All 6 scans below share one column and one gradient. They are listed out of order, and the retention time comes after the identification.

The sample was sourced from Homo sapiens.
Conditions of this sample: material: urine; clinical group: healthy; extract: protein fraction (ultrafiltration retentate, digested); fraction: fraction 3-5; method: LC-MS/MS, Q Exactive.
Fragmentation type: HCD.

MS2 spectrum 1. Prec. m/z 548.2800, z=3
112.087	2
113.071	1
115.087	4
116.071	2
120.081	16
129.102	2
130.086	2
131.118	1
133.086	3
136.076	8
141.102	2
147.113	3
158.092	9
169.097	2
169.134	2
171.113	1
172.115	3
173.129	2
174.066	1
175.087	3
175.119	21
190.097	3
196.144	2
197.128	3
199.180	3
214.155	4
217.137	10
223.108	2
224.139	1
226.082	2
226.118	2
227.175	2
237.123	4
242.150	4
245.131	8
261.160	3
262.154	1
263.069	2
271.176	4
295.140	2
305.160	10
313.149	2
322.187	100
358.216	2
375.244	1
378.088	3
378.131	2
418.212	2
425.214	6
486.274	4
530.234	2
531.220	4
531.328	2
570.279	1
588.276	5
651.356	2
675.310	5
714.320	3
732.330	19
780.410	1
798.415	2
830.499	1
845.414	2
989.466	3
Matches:
#1 MLLQPAGSLGSYSYR	firm
Fragment annotation: 112.087 immonium R-NH3 | 136.076 immonium Y | 158.092 y1-NH3 | 175.119 y1 | 217.137 a2 | 226.118 int(PAG) | 245.131 b2 | 313.149 int(PAGS) | 358.216 b3 | 425.214 y3 | 486.274 b4 | 570.279 y11-H2O++ | 588.276 y4 | 675.310 y5 | 714.320 y6-H2O | 732.330 y6 | 780.410 b8-H2O | 798.415 b8 | 845.414 y7 | 989.466 y9
Recorded at 34.5 min

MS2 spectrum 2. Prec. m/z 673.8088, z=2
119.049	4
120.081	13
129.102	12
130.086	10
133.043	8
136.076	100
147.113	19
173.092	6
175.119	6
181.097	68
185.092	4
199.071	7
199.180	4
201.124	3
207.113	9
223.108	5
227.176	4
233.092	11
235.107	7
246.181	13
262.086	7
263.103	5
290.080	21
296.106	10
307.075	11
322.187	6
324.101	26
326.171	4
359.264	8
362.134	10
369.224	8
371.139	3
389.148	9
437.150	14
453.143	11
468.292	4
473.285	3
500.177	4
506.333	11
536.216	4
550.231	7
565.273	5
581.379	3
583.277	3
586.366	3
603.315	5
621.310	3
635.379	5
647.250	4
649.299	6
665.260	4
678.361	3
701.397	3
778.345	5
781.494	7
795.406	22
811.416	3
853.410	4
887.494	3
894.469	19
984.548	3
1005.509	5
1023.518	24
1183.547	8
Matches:
#1 YC[Carbamidomethyl]EVC[Carbamidomethyl]EFLVK	firm
Fragment annotation: 120.081 immonium F | 129.102 y1-H2O | 130.086 y1-NH3 | 133.043 immonium C(cam) | 136.076 immonium Y | 147.113 y1 | 246.181 y2 | 262.086 int(C[Carbamidomethyl]E-CO) | 290.080 int(C[Carbamidomethyl]E) | 296.106 a2 | 324.101 b2 | 359.264 y3 | 371.139 int(C[Carbamidomethyl]EV-H2O) | 389.148 int(C[Carbamidomethyl]EV) | 437.150 int(C[Carbamidomethyl]EF) | 453.143 b3 | 506.333 y4 | 536.216 int(VC[Carbamidomethyl]EF) | 550.231 int(C[Carbamidomethyl]EFL) | 583.277 y9-H2O++ | 635.379 y5 | 795.406 y6 | 894.469 y7 | 1005.509 y8-H2O | 1023.518 y8 | 1183.547 y9
Recorded at 34.3 min

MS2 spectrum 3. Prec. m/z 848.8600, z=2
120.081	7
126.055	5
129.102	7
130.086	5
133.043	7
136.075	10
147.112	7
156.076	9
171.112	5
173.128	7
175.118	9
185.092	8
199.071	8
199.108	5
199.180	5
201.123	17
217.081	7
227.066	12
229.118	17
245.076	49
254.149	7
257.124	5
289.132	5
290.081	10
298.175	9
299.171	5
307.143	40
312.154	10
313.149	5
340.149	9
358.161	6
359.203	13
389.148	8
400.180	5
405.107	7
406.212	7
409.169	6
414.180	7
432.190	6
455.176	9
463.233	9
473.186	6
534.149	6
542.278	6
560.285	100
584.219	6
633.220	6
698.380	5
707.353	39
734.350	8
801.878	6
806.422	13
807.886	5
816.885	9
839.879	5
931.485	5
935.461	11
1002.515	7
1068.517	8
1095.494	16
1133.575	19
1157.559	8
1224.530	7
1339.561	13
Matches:
#1 EDIDEC[Carbamidomethyl]EVFPGVC[Carbamidomethyl]K	firm
Fragment annotation: 120.081 immonium F | 129.102 y1-H2O | 130.086 y1-NH3 | 133.043 immonium C(cam) | 147.112 y1 | 201.123 int(DI-CO) | 217.081 a2 | 227.066 b2-H2O | 229.118 int(DI) | 245.076 b2 | 254.149 int(PGV) | 289.132 y2-H2O | 290.081 int(EC[Carbamidomethyl]) | 307.143 y2 | 340.149 b3-H2O | 358.161 b3 | 389.148 int(C[Carbamidomethyl]EV) | 405.107 int(DEC[Carbamidomethyl]) | 406.212 y3 | 414.180 int(PGVC[Carbamidomethyl]) | 455.176 b4-H2O | 463.233 y4 | 473.186 b4 | 534.149 int(DEC[Carbamidomethyl]E) | 560.285 y5 | 584.219 b5-H2O | 707.353 y6 | 806.422 y7 | 935.461 y8 | 1095.494 y9 | 1224.530 y10 | 1339.561 y11
Recorded at 31.7 min

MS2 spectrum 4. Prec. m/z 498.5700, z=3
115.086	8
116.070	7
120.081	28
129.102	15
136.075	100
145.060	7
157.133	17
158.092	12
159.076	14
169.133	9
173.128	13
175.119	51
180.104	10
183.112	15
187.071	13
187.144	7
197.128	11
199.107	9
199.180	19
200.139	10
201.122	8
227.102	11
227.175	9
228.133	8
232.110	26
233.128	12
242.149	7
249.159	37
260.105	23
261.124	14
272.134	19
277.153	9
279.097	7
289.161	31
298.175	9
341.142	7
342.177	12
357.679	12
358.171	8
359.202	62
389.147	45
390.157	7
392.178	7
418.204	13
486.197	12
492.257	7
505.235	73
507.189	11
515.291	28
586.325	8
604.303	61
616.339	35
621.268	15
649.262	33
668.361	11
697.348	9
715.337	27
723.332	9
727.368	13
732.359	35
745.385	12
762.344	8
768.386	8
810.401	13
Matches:
#1 C[Carbamidomethyl]VEPYIQVSENR	good
Fragment annotation: 136.075 immonium Y | 158.092 y1-NH3 | 175.119 y1 | 199.107 int(EP-CO) | 200.139 int(QV-CO) | 227.102 int(EP) | 228.133 int(QV) | 232.110 a2 | 233.128 int(PY-CO) | 242.149 int(IQ) | 249.159 int(YI-CO) | 260.105 b2 | 261.124 int(PY) | 272.134 y2-NH3 | 277.153 int(YI) | 289.161 y2 | 357.679 y6-H2O++ | 358.171 y6-NH3++ | 389.147 b3 | 418.204 y3 | 486.197 b4 | 505.235 y4 | 604.303 y5 | 621.268 a5 | 649.262 b5 | 715.337 y6-NH3 | 732.359 y6 | 762.344 b6
Recorded at 26.8 min

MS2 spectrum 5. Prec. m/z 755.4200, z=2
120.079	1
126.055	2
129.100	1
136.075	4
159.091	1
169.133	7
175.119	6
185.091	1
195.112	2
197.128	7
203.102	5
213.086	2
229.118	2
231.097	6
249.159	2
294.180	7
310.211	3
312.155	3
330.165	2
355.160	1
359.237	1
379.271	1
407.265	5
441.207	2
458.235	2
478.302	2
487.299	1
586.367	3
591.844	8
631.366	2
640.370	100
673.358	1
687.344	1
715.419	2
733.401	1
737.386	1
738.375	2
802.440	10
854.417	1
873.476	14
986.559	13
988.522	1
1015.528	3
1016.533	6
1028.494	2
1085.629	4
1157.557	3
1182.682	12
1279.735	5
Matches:
#1 TEPPVLASEVQALR	firm
Fragment annotation: 169.133 int(PV-CO) | 175.119 y1 | 195.112 int(PP) | 197.128 int(PV) | 203.102 a2 | 213.086 b2-H2O | 229.118 int(EV) | 231.097 b2 | 294.180 int(PPV) | 310.211 int(PVL) | 359.237 y3 | 407.265 int(PPVL) | 478.302 int(PPVLA) | 487.299 y4 | 586.367 y5 | 591.844 y11++ | 631.366 y12-H2O++ | 640.370 y12++ | 802.440 y7 | 873.476 y8 | 986.559 y9 | 1085.629 y10 | 1182.682 y11 | 1279.735 y12
Recorded at 35.5 min

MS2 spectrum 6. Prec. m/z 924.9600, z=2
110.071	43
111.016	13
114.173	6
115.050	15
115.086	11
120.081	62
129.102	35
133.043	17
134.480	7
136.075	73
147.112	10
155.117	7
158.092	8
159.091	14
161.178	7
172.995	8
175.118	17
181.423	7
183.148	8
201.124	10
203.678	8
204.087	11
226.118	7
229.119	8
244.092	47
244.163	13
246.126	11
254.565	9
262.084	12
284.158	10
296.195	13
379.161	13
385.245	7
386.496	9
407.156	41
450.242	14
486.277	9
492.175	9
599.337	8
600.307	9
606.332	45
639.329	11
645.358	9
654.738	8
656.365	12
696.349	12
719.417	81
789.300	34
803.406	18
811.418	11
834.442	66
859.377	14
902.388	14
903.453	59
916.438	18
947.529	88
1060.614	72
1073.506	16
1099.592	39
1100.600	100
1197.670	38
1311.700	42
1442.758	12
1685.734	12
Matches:
#1 [Carbamyl]-AEYMNHLIDIGVAGFR	firm
Fragment annotation: 110.071 immonium H | 115.050 b1 | 120.081 immonium F | 136.075 immonium Y | 158.092 y1-NH3 | 175.118 y1 | 201.124 int(ID-CO) | 229.119 int(ID) | 244.092 b2 | 379.161 a3 | 407.156 b3 | 450.242 y4 | 599.337 y11++ | 606.332 y6 | 656.365 y12++ | 719.417 y7 | 789.300 b6 | 803.406 y14++ | 834.442 y8 | 902.388 b7 | 916.438 precursor-NH3++ | 947.529 y9 | 1060.614 y10 | 1197.670 y11 | 1311.700 y12 | 1442.758 y13
Recorded at 50.4 min